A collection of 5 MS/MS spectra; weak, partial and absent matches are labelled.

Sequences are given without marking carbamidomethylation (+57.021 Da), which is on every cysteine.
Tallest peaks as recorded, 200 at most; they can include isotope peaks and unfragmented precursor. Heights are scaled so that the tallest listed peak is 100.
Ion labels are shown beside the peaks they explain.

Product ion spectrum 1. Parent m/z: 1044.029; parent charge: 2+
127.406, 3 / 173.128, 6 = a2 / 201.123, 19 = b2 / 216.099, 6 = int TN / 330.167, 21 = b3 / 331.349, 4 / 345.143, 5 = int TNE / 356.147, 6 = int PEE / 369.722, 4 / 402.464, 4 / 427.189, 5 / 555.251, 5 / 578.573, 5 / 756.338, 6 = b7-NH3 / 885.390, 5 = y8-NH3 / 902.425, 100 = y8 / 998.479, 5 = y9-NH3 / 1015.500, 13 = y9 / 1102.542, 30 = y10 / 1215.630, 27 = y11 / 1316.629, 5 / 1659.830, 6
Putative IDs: {"TVEVTNEVLSLPEEAQSNK": "90%"}
Molecular formula: C88H147N23O35 | Share of listed intensity explained: 86% | Protein's organism: Trichoplusia ni | Neutral mass: 2086.043 Da

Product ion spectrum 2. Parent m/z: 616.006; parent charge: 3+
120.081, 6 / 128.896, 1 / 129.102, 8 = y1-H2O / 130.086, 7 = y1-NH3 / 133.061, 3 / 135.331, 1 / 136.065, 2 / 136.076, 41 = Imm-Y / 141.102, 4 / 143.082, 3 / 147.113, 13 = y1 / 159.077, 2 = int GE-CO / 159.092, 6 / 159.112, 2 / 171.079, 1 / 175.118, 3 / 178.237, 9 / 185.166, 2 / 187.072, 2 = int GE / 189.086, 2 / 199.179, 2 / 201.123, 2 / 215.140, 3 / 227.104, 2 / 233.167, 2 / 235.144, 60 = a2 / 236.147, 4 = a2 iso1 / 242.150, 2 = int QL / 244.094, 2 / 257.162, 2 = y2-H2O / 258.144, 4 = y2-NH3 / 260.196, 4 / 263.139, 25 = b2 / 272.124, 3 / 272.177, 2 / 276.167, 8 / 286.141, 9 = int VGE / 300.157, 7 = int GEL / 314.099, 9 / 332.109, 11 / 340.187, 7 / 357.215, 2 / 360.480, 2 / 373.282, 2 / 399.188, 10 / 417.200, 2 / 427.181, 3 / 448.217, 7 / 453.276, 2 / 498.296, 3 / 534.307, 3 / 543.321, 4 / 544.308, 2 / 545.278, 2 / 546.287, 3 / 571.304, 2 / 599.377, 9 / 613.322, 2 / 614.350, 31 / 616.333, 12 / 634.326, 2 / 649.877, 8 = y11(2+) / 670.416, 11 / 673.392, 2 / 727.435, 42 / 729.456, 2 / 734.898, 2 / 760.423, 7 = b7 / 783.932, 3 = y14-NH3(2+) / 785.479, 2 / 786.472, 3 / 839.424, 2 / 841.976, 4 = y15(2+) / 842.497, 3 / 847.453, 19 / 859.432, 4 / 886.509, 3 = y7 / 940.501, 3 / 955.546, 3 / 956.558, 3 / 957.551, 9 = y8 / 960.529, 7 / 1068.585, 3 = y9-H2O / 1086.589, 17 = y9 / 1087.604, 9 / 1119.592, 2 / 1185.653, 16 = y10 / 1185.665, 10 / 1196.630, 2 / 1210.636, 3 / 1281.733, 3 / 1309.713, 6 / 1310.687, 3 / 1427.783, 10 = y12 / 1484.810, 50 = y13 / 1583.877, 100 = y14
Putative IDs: {"YVVGELVEADRVQLQK": "99%"}
Molecular formula: C82H136N22O26 | Share of listed intensity explained: 54% | Protein's organism: Trichoplusia ni | Neutral mass: 1844.996 Da

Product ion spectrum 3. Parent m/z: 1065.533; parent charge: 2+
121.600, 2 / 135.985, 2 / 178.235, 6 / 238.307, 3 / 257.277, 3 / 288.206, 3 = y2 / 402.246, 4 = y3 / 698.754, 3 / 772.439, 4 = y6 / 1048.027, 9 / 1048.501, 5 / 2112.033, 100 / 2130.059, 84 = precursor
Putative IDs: {"QPIALNNTFEDDVRDNLR": "60%"}
Neutral mass: 2129.051 Da

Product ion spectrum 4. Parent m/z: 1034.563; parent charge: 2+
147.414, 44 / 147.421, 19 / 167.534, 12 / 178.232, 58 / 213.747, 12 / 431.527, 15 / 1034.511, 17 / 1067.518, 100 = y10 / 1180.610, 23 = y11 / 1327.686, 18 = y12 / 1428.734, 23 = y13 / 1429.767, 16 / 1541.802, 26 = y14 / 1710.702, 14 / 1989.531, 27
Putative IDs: {"IALTQLTFLPSNHTAANQK": "90%"}
Molecular formula: C92H150N26O28 | Share of listed intensity explained: 45% | Protein's organism: Trichoplusia ni | Neutral mass: 2067.111 Da

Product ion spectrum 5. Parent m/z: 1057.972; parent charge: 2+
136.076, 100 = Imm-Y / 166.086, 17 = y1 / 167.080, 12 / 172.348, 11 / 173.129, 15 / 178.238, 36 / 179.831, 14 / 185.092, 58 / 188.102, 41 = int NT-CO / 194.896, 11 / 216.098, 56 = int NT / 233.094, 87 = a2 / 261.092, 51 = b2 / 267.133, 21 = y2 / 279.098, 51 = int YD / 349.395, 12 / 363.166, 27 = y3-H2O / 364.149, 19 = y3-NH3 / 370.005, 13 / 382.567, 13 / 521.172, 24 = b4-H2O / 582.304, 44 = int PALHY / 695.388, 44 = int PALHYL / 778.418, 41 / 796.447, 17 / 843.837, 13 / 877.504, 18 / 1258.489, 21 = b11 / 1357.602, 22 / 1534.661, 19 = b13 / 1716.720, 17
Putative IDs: {"EMYDADDPALHYLTVNTF": "90%"}
Molecular formula: C95H135N21O32S | Share of listed intensity explained: 66% | Protein's organism: Trichoplusia ni | Neutral mass: 2113.929 Da

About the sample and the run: Organisms in this study: Spodoptera frugiperda and Trichoplusia ni. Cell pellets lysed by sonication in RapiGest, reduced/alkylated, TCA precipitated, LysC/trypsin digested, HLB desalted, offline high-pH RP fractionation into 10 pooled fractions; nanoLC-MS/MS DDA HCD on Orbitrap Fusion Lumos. Enzyme used for proteolysis: trypsin. Charge deconvolution was applied to those fragments whose charge was readable.